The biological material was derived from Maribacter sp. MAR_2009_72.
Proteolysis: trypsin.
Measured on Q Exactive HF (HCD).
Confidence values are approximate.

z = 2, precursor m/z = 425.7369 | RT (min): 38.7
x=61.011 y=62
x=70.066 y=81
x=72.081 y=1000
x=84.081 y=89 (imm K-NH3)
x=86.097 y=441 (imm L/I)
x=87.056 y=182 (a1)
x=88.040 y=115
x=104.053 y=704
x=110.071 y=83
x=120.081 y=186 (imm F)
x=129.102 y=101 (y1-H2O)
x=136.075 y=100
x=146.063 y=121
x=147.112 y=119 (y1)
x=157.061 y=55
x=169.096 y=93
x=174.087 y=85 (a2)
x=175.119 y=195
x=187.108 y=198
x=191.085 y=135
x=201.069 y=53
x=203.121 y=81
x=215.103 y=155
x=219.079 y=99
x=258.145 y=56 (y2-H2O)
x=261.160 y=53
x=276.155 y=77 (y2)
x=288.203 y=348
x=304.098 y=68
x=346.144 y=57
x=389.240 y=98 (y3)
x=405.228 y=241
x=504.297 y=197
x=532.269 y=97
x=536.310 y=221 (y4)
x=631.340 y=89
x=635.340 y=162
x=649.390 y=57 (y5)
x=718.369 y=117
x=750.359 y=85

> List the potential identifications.
  NSLFLEK (0.99)

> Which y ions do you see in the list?
y1, y2, y3, y4 and y5.

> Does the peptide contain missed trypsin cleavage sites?
No missed sites.

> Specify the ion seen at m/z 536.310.
The ion observed at m/z 536.310 is y4. It represents the last 4 residues (FLEK), charge 1+.